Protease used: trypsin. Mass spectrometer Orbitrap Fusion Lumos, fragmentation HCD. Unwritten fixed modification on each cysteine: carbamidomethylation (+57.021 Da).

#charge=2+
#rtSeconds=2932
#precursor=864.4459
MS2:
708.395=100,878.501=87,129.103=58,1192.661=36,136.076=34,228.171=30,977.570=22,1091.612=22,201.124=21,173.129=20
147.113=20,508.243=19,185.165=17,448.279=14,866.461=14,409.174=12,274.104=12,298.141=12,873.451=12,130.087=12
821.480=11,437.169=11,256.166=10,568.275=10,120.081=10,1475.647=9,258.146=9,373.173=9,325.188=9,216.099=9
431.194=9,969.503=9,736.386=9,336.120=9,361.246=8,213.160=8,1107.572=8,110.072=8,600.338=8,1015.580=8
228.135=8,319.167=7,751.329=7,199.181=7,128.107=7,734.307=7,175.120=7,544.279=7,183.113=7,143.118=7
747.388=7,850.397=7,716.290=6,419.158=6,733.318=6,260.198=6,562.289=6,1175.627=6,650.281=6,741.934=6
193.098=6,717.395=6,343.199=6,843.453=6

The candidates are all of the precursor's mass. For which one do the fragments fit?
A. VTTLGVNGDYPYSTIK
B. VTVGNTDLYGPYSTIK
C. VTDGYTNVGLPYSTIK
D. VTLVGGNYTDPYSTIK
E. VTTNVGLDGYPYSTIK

Answer: C
Matching the b and y ions to the spectrum gives 6 for A, 6 for B, 14 for C, 7 for D and 6 for E.

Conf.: high
Assigned peaks: y1-H2O 129.103, y1-NH3 130.087, Imm-Y 136.076, y1 147.113, a2 173.129, b2-H2O 183.113, b2 201.124, internal-TN 216.099, y2 260.198, internal-TDG 274.104, b3-H2O 298.141, internal-DGY 336.120, y3 361.246, b4 373.173, internal-TDGY 437.169, y4 448.279, internal-PYSTI 562.289, y6 708.395, b7-H2O 733.318, b7-NH3 734.307, b7 751.329, y7 821.480, b8 850.397, y8 878.501, y9 977.570, y10 1091.612, y11-NH3 1175.627, y11 1192.661